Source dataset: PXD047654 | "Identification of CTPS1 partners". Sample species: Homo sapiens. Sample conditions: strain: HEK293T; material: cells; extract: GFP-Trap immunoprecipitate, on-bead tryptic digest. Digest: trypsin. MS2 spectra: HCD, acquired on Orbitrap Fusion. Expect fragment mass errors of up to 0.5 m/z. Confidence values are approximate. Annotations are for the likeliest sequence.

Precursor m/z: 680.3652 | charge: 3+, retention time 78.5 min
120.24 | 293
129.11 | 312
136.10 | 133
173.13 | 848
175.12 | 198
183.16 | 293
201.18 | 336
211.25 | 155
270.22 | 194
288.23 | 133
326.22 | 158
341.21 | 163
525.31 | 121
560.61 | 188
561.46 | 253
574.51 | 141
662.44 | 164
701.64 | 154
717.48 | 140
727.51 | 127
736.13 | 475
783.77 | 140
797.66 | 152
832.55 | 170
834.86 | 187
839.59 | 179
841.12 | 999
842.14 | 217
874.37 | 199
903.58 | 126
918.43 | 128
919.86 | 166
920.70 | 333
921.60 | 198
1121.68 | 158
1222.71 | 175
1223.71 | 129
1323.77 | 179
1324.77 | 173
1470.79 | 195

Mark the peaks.
175.12 y(1) +R, 1121.68 y(9), 1222.71 y(10) +T, 1323.77 y(11) +T, 662.44 y(11)^2+, 1470.79 y(12) +F, 736.13 y(12)^2+, 841.12 y(14)^2+ +PI, 919.86 y(16)^2+ +SA, 201.18 b(2) +SL, 288.23 b(3) +S, 918.43 b(9), 903.58 y(7)-H2O, 183.16 b(2)-H2O, 270.22 b(3)-H2O, 341.21 b(4)-H2O, 173.13 a(2), 561.46 y(4) or y(9)^2+, 120.24 F immonium, 1223.71 y(10) isotope, 1324.77 y(11) isotope

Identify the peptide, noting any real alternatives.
{"SLSAPIFTTSLNFVEKER": "99%"}

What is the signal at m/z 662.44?
The peak at m/z 662.44 is assigned to y(11)^2+, which represents the last 11 residues (TTSLNFVEKER), charge 2+.

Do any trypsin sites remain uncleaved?
Cleavage was missed after K16, for a total of 1.

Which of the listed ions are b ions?
b2, b3 and b9.